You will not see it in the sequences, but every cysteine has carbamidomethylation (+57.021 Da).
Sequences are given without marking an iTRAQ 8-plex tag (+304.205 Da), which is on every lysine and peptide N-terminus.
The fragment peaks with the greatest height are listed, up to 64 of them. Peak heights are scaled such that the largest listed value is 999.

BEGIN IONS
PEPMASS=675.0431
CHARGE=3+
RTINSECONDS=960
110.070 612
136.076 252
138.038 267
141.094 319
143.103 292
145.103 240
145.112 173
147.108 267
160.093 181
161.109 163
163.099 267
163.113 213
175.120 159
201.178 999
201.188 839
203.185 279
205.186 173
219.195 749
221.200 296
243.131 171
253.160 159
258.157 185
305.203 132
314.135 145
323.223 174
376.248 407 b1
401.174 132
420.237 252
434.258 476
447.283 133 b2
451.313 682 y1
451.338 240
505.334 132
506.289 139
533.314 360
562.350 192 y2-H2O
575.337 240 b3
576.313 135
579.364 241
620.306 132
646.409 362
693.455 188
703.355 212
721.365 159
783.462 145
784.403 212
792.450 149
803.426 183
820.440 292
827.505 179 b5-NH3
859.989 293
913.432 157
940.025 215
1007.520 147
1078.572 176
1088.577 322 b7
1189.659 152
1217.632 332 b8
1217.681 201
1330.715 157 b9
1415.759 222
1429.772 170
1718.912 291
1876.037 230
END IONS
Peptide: AAQLREDEILEK (prob. 90%)
Calculated mass: 2022.1571 Da | Intensity explained: 16% | Bonds covered: 7 of 11 | Protein: WIT1/2 N-terminal helical bundle domain-containing protein (Ahy_A03g016214, A0A445E2K3) | Protein positions: 748-759 | Neutral mass: 2022.107 Da

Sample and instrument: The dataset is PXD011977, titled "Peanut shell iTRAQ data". The sample was taken from Arachis hypogaea. Conditions of this sample: run type: fraction series; material: shell; extract: high-pH reversed-phase peptide fraction; itraq channels: mixed treatment conditions. Digested with trypsin. MS used: TripleTOF 5600.